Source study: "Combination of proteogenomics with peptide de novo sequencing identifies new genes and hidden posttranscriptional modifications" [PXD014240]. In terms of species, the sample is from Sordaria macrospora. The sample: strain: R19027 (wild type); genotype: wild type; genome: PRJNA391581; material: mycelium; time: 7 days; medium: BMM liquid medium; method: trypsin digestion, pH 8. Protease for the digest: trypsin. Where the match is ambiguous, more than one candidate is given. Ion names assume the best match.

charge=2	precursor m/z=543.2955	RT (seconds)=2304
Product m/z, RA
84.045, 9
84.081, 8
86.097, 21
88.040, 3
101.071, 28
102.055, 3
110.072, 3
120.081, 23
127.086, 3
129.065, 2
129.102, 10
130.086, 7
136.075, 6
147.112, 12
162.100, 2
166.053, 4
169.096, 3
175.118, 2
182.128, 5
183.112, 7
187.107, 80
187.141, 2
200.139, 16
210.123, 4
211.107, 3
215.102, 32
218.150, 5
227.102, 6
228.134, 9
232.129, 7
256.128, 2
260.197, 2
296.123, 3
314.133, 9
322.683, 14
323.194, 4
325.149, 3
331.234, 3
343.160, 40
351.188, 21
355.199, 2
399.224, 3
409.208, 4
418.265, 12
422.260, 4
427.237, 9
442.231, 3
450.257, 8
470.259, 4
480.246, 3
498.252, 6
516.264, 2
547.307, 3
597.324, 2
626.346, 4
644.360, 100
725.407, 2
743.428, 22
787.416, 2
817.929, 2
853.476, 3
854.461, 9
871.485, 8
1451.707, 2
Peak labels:
147.11,y1 +K
218.15,y2 +A
331.23,y3 +L
418.27,y4 +S
547.31,y5 +E
644.36,y6 +P
322.68,y6^2+
743.43,y7 +V
871.49,y8 +Q
215.10,b2 +DV
343.16,b3 +Q
442.23,b4 +V
129.10,y1-H2O
130.09,y1-NH3
200.14,y2-H2O
626.35,y6-H2O
853.48,y8-H2O
854.46,y8-NH3
427.24,y8-H2O^2+
325.15,b3-H2O
88.04,a1
187.11,a2
227.10,PE internal
228.13,VQ internal
296.12,PES-H2O internal
314.13,PES internal
498.25,PESLA internal
84.05,immonium E-H2O
84.08,immonium K-NH3
86.10,immonium L/I
101.07,immonium Q
102.06,immonium E
Peptide call: DVQVPESLAK
Est. probability: 0.99
Chemical formula: C47H80N12O17 | Monoisotopic mass: 1084.5764 Da | Precursor error: +0.0 ppm | Backbone bonds with an ion: 8 of 9 | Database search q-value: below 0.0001 | Species: Sordaria macrospora | Residues whose order the peaks leave open: D1-V2
Further peaks fit a co-eluting peptide: RGHVFGEEQRPGTPLFTIK/4 at m/z 543.04, with y2 260.20, b3 351.19, b4 450.26, b5 597.32, b13 1451.71